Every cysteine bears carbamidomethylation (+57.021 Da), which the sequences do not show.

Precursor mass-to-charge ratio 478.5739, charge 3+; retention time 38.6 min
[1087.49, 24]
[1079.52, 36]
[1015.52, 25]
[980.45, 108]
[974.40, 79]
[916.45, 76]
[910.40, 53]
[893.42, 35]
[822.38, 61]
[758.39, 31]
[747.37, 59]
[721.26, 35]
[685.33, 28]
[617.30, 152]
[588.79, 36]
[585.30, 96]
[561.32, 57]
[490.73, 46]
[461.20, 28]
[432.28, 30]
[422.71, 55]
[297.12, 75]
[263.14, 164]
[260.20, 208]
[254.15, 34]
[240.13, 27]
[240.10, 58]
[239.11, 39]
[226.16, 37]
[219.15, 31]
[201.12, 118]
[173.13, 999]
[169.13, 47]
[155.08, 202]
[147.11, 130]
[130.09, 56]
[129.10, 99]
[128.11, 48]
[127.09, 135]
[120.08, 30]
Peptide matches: {"SIGPVSAHM[Oxidation]YDLK": 0.99}
Modifications: oxidation on M9
Chemical formula: C63H100N16O20S
Mass error: -1.5 ppm
Intensity explained: 74%
Backbone bonds with an ion: 9 of 12
Specificity: one end was not made by the enzyme
Order not shown by the fragments: S1-I2, M9-D11
Fragment matches:
y1: 147.11
y2: 260.20
y5: 685.33
y6: 822.38
y7: 893.42
y8: 980.45
y8(2+): 490.73
y9: 1079.52
y10(2+): 588.79
y11(2+): 617.30
b2: 201.12
y1-18: 129.10
y1-17: 130.09
y6-64: 758.39
y8-64: 916.45
y9-64: 1015.52
y11-64(2+): 585.30
b3-18: 240.13
a2: 173.13
int. GP-28: 127.09
int. GP: 155.08
int. GPV: 254.15

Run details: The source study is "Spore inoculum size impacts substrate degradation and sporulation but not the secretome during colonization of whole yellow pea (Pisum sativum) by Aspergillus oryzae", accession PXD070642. Species in the dataset: Lathyrus oleraceus and Aspergillus oryzae RIB40. Recorded for this sample: material: aqueous extract of colonized pea; time: 7 days; medium: whole yellow pea (solid-state fermentation). The proteins were cleaved with trypsin. The instrument in this experiment was Orbitrap Exploris 480.